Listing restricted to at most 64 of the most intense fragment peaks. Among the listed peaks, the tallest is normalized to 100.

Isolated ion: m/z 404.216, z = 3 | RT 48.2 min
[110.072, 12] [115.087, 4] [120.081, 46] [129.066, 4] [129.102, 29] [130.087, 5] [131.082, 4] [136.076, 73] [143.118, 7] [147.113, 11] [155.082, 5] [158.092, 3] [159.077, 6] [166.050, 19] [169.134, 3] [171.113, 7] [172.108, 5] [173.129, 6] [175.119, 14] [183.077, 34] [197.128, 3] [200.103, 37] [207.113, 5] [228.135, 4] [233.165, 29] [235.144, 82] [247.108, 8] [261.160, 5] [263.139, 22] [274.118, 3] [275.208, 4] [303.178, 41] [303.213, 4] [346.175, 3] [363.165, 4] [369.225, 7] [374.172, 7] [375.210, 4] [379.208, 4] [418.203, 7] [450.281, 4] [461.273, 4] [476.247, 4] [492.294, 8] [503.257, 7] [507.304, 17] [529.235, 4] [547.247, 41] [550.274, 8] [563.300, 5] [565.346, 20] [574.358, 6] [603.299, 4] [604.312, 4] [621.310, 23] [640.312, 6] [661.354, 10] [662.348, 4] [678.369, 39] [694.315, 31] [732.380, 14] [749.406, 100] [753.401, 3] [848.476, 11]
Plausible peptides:
* AQYVAGNGFRK | 0.99
Molecular formula: C54H83N17O15
Share of listed intensity explained: 59%
Protein: Anaphase-promoting complex subunit 4 (ANAPC4, Q9UJX5)
Order taken from the database: A1-Q2, G6-N7
Labelled peaks: y7 = 749.406 | YV-CO internal = 235.144 | immonium Y = 136.076 | immonium F = 120.081 | y6 = 678.369 | b2 = 200.103 | b2-NH3 = 183.077 | y1-H2O = 129.102 | YV internal = 263.139 | y4 = 507.304 | y7-NH3 = 732.380 | y1 = 147.113 | y8 = 848.476 | VA-CO internal = 143.118 | VA internal = 171.113 | y1-NH3 = 130.087 | a2 = 172.108 | b3 = 363.165 | y7++ = 375.210 | VAG internal = 228.135 | y2 = 303.213 | y3 = 450.281 | AG internal = 129.066

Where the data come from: The sample comes from Homo sapiens. Sample conditions: strain: HEK293T; material: cells; method: Q Exactive, data-dependent MS/MS. Proteins were digested with trypsin. The data were collected using HCD fragmentation.